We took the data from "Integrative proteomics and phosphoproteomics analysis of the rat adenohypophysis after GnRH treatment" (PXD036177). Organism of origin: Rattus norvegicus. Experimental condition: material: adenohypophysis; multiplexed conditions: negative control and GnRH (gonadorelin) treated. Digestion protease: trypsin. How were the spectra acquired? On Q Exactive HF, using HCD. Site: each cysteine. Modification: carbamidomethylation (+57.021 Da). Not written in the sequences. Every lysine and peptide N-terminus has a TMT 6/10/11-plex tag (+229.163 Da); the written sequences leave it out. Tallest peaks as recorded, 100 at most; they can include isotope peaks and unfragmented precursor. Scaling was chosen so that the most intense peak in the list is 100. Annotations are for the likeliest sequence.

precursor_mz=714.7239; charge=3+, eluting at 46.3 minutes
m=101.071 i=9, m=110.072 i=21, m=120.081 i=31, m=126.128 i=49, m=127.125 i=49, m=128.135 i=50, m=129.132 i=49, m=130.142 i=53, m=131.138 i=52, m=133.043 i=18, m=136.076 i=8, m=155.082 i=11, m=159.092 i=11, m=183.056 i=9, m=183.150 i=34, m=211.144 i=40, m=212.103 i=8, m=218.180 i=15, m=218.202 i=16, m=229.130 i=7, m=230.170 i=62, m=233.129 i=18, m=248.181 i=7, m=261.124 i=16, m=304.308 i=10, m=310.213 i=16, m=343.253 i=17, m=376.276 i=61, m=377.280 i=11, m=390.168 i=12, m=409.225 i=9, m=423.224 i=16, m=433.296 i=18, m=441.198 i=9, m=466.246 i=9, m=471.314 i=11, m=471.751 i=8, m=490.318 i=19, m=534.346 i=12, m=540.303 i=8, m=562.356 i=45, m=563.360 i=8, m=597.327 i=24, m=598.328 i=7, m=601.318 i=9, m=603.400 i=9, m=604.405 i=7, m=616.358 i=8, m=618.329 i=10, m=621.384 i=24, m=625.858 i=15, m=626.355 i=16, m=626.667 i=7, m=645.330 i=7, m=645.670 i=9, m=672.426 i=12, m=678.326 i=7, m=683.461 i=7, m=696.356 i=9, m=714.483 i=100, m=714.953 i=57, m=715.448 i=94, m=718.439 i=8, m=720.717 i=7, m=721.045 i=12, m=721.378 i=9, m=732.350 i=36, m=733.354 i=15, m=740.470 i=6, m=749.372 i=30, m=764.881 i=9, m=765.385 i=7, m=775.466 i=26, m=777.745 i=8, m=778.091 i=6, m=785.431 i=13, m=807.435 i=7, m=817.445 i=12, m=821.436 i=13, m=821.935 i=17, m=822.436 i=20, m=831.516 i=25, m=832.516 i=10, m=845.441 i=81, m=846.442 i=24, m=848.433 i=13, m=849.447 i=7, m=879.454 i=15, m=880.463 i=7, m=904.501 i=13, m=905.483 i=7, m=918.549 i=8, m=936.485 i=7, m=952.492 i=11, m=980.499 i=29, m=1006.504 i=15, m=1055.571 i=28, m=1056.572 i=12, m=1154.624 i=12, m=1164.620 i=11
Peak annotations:
120.081  Imm-F
126.128  reporter
127.125  reporter
128.135  reporter
129.132  reporter
130.142  reporter
131.138  reporter
230.170  tag ion
376.276  y1
377.280  y1 iso1
433.296  y2
534.346  y3
621.384  y4
678.326  b4
721.378  a5
749.372  b5
831.516  y6
832.516  y6 iso1
848.433  b6
918.549  y7
1006.504  b8
Rank 1: TTDMAVTGFASPLSTGK (firm)
PTMs: only the fixed ones; Elemental formula: C88[13C]8H158N20[15N]2O30S; Calculated mass: 2141.1444 Da; Mass error: +2.6 ppm; Matched intensity: 32%; Bonds covered: 10 of 16; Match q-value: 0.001; Species: Rattus norvegicus
Likely interfering peptide: FYGPQGTPYEGGVWK (3+, m/z 715.38): b2 540.303, y2 562.356, b3 597.327, y5 775.466, b5 822.436, b6 879.454, y8 1164.620